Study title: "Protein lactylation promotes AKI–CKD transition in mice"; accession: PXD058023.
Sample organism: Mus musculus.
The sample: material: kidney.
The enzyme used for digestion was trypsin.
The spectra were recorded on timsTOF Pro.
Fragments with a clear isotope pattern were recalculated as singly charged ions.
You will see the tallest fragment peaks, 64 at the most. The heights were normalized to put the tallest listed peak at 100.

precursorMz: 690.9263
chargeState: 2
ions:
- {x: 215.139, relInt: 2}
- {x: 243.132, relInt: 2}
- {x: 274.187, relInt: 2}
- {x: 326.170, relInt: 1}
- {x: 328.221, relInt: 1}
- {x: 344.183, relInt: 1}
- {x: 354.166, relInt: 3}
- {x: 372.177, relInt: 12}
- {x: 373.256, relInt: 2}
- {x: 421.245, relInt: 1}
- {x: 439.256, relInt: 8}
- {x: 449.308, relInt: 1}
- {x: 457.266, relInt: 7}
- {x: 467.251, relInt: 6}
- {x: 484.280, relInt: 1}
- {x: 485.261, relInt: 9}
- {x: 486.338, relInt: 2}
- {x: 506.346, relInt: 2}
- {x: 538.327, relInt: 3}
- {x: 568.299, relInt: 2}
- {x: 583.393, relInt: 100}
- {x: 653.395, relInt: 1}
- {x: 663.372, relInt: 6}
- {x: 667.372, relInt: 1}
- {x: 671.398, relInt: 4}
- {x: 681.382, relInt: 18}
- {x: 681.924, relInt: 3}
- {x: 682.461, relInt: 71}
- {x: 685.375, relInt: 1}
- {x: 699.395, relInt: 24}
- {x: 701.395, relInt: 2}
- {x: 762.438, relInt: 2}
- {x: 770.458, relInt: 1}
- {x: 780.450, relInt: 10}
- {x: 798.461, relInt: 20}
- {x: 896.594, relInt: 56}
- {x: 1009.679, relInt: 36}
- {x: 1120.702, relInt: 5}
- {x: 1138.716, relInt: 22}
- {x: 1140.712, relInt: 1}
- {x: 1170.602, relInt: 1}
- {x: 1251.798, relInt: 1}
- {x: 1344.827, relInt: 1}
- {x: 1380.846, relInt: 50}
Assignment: ELELK(+86.04)VPLVVR, probability 90%
Monoisotopic mass: 1379.8388 Da | Precursor mass error: -0.5 ppm | Backbone bonds with an ion: 9 of 10 | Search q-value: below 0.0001 | Protein match: Succinate--CoA ligase [GDP-forming] subunit beta, mitochondrial (Suclg2, Q9Z2I8) | Species: Mus musculus
Matched peaks: y2 = 274.187 | y3 = 373.256 | y4 = 486.338 | y5 = 583.393 | y6 = 682.461 | y7 = 896.594 | y8 = 1009.679 | y9 = 1138.716 | y10 = 1251.798 | b2 = 243.132 | b3 = 372.177 | b4 = 485.261 | b5 = 699.395 | b6 = 798.461 | y9-H2O = 1120.702 | b3-H2O = 354.166 | b4-H2O = 467.251 | b5-H2O = 681.382 | b6-H2O = 780.450 | b7-H2O^2 = 439.256 | a2 = 215.139 | a3 = 344.183 | a4 = 457.266 | a5 = 671.398 | precursor-H2O^2 = 681.924 | precursor = 1380.846 | int(LK(+86.04)) = 328.221